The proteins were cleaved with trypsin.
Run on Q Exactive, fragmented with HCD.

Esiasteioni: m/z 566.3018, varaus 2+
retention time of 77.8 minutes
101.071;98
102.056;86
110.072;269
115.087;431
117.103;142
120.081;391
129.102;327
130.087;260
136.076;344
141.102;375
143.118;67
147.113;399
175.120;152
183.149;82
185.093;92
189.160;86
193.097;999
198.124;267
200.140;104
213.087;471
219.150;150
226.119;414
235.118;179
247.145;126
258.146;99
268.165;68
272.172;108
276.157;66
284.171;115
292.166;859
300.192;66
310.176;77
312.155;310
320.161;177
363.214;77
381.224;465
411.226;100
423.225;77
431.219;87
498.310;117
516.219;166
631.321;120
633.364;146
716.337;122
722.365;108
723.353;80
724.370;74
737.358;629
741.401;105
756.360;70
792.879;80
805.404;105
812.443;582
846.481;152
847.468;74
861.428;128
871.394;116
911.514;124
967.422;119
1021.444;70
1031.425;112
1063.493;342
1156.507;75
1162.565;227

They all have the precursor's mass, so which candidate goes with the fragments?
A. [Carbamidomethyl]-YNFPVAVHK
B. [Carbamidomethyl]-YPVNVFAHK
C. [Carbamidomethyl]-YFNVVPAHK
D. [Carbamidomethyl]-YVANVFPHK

Option: D; peptide: [Carbamidomethyl]-YVANVFPHK. How many b and y ions match? 3 for A, 3 for B, 3 for C and 7 for D.

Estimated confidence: strong
Peak assignments: y1 = 147.113, y2 = 284.171, y3 = 381.224, y6 = 741.401, y7 = 812.443, y8 = 911.514, b2 = 320.161, y1-H2O = 129.102, y1-NH3 = 130.087, y3-H2O = 363.214, a1 = 193.097, a2 = 292.166, immonium H = 110.072, immonium F = 120.081, immonium Y = 136.076